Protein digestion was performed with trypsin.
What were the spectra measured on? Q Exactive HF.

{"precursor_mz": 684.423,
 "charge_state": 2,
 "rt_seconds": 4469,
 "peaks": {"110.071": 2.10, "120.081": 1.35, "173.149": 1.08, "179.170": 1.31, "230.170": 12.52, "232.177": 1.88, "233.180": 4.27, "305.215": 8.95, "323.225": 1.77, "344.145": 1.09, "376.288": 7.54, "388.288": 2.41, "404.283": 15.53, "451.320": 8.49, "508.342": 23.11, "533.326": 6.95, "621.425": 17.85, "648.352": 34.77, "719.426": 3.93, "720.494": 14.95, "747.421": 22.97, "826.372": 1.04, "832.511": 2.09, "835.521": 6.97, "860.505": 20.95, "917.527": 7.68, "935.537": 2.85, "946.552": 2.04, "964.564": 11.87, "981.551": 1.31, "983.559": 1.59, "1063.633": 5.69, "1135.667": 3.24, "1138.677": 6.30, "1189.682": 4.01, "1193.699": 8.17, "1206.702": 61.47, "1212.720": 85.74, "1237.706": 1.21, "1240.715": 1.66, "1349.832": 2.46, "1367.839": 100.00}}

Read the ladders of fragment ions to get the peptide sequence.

Precursor (2+) at m/z 684.423: neutral mass 1366.831 Da.

From a start of water plus a proton (19.018), the y ions read from the C-terminal end:
y1 451.320: +432.302 = K(+304.21)
y2 508.342: +57.022 = G
y3 621.425: +113.083 = L/I
y4 720.494: +99.069 = V
y5 835.521: +115.027 = D
y6 964.564: +129.043 = E
Delta (MH+ - last y): 403.27 = V with the terminal +304.21

Series: b; read from: N-terminus; start: a proton (1.007):
b1 404.283: +403.276 = V with the terminal +304.21
b2 533.326: +129.043 = E
b3 648.352: +115.026 = D
b4 747.421: +99.069 = V
b5 860.505: +113.084 = L/I
b6 917.527: +57.022 = G
Last b ion to whole peptide (MH+, less water): 432.30 = K(+304.21)

The peptide matched here is [TMTpro]-VEDVLGK[TMTpro]; its mass is calculated as 1366.832 Da. Note that the steps do not separate L from I.

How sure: 99%
Peak labels:
  451.320 y1
  508.342 y2
  621.425 y3
  720.494 y4
  835.521 y5
  964.564 y6
  404.283 b1
  533.326 b2
  648.352 b3
  747.421 b4
  860.505 b5
  917.527 b6
  946.552 y6-H2O
  376.288 a1
  719.426 a4
  832.511 a5
  1367.839 parent
  344.145 internal EDV
  305.215 intact tag